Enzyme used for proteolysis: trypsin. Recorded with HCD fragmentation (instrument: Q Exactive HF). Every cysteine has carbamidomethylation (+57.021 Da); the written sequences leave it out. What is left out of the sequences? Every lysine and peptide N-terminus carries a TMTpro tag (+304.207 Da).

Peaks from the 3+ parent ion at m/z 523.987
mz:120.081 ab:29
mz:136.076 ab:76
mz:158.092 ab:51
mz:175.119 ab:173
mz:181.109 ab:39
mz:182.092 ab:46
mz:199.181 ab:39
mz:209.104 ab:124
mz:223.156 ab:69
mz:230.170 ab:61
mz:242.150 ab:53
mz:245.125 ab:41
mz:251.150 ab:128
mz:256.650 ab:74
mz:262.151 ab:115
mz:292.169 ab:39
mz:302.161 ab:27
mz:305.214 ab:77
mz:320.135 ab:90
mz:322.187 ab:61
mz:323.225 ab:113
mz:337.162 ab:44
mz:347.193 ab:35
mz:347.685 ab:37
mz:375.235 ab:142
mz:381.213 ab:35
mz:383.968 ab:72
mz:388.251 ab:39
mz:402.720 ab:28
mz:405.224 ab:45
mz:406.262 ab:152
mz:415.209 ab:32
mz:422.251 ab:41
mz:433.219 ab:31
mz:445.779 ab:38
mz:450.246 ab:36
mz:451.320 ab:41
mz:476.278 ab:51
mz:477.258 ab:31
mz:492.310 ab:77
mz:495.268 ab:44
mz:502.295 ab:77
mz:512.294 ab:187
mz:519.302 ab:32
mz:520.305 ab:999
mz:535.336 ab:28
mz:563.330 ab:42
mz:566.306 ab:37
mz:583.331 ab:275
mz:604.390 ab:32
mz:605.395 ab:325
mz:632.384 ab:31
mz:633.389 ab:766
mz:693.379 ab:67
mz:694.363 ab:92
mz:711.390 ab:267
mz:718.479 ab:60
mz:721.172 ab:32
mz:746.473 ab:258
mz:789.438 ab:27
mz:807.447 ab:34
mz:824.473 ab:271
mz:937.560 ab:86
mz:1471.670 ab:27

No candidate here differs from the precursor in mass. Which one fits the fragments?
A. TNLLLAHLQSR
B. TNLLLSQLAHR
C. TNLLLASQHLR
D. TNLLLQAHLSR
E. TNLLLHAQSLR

D.

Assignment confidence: very strong, 99%
Explained peaks: 158.092 (y(1)-NH3); 175.119 (y(1)); 181.109 (internal-AH-CO); 209.104 (internal-AH); 223.156 (internal-HL-CO); 242.150 (internal-LQ); 245.125 (y(2)-NH3); 251.150 (internal-HL); 256.650 (y(4)++); 262.151 (y(2)); 292.169 (y(5)++); 305.214 (intact tag); 322.187 (internal-AHL); 337.162 (internal-QAH); 347.193 (y(6)-H2O++); 347.685 (y(6)-NH3++); 375.235 (y(3)); 406.262 (b(1)); 450.246 (internal-LQAH); 492.310 (a(2)); 495.268 (y(4)-NH3); 502.295 (b(2)-H2O); 512.294 (y(4)); 520.305 (b(2)); 566.306 (y(5)-NH3); 583.331 (y(5)); 605.395 (a(3)); 633.389 (b(3)); 693.379 (y(6)-H2O); 694.363 (y(6)-NH3); 711.390 (y(6)); 718.479 (a(4)); 746.473 (b(4)); 807.447 (y(7)-NH3); 824.473 (y(7)); 937.560 (y(8))